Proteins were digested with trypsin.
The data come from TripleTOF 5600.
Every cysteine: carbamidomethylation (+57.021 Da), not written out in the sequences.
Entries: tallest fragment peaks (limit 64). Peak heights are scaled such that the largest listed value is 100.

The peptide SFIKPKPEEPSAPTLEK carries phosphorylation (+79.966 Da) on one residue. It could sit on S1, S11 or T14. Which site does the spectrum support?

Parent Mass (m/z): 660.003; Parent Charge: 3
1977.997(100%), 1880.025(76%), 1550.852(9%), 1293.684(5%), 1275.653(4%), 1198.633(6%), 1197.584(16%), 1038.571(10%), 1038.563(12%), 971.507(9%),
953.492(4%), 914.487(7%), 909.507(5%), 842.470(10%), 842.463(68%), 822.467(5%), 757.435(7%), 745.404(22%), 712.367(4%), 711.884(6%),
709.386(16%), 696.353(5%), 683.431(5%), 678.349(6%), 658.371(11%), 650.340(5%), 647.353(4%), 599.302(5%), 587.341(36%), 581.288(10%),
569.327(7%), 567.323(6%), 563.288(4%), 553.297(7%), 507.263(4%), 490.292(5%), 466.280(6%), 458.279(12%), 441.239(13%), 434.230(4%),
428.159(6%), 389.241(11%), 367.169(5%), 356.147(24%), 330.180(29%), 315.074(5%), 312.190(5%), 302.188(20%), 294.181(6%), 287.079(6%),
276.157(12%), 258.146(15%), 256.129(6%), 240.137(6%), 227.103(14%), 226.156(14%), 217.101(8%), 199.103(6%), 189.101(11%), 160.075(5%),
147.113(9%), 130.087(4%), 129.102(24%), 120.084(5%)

The ions y7 at 745.404, y8 at 842.463 and y11 at 1197.584 fit S1 and not S11. The ion evidence from y5 at 587.341, y7 at 745.404 and y8 at 842.463 matches a modified S1 and not a modification on T14. The site is S1, that is, S[Phospho]FIKPKPEEPSAPTLEK.

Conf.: 0.99
Peak labels:
Imm-F	120.084
y1-H2O	129.102
y1-NH3	130.087
y1	147.113
b2-H3PO4	217.101
int(KP)	226.156
int(PE)	227.103
int(PSA)	256.129
y2-H2O	258.146
y2	276.157
a2	287.079
int(PTL-H2O)	294.181
int(PTL)	312.190
b2	315.074
b3-H3PO4	330.180
int(PEE)	356.147
y3	389.241
b3	428.159
b4-H3PO4	458.279
y4	490.292
y5-H2O	569.327
y5	587.341
y11²⁺	599.302
b12-H3PO4²⁺	647.353
y6	658.371
int(PKPEEP)	678.349
b6-H3PO4	683.431
y13²⁺	711.884
y7	745.404
y8	842.463
b8-H3PO4	909.507
y9-H2O	953.492
y9	971.507
b9-H3PO4	1038.563
y11	1197.584
b12-H3PO4	1293.684
y14	1550.852
p	1977.997